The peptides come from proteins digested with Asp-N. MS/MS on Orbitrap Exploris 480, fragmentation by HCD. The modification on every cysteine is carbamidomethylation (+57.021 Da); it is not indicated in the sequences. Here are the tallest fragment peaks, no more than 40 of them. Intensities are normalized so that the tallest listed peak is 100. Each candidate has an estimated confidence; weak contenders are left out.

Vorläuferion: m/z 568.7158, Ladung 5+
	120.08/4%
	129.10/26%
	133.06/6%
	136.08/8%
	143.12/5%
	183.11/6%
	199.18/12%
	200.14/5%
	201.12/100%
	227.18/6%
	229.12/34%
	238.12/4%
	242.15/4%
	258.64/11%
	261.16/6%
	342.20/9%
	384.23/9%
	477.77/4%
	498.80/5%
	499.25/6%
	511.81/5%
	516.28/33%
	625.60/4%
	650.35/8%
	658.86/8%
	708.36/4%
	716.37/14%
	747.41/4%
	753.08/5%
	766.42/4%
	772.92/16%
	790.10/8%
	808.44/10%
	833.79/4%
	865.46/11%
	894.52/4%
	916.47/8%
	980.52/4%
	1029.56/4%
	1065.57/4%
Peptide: DLILQKGITQNALDYMKKHIPSAKN [99%]
Chemical formula: C126H211N35O37S; Calculated monoisotopic mass: 2838.5426 Da; Error: +0.0 ppm; Matched intensity: 77%; Cleavages seen: 14 of 24; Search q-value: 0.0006; Precursor neutral mass: 2838.543 Da; Peptide ends: one end was not made by the enzyme
Annotation:
133.06	y1+
136.08	immonium Y
199.18	internal LI-CO
200.14	internal AK
201.12	a2+
227.18	internal LI
229.12	b2+
242.15	internal LQ
258.64	y5++
261.16	y2+
342.20	b3+
384.23	internal PSAK
499.25	y5-NH3+
511.81	y9++
516.28	y5+
650.35	y11-NH3++
658.86	y11++
716.37	y12++
753.08	y20+++
766.42	y7+
772.92	y13++
808.44	y14++
865.46	y15++
894.52	y8+